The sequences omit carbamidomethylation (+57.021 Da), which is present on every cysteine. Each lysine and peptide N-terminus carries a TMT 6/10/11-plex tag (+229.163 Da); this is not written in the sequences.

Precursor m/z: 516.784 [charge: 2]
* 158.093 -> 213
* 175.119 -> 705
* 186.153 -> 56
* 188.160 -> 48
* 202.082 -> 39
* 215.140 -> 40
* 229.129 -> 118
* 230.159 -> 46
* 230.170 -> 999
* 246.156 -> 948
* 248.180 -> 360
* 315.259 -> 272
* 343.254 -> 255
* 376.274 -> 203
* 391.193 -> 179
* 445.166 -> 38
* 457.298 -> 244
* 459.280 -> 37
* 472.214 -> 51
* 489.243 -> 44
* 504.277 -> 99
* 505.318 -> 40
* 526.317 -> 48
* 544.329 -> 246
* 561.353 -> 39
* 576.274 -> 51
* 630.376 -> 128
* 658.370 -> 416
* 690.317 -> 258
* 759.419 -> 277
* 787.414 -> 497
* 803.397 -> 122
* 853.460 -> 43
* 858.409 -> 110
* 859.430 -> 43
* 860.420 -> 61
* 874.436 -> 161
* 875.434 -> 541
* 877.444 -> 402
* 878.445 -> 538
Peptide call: LNSNEAR (0.99)
Molecular formula: C39[13C]4H74N13[15N]O15
Calculated monoisotopic mass: 1031.5563 Da
Share of listed intensity explained: 65%
Organism: Homo sapiens
Measured neutral mass: 1031.553 Da
Fragment matches:
230.170: tag ion
246.156: y2
175.119: y1
787.414: b5
658.370: b4
759.419: a5
315.259: a1
690.317: y6
343.254: b1
544.329: b3
457.298: b2
158.093: y1-NH3
630.376: a4
229.129: y2-NH3
576.274: y5
472.214: y4-NH3
526.317: b3-H2O
489.243: y4
202.082: NS internal
445.166: NSNE internal

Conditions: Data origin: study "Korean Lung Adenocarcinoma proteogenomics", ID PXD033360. Sample from Homo sapiens. The sample: material: lung tissue; clinical group: never-smoker lung adenocarcinoma without EGFR or ALK alteration; extract: tryptic peptides, high-pH reversed-phase fraction, global proteome; fraction: 8. Protease: trypsin. MS2 spectra: HCD, acquired on Q Exactive.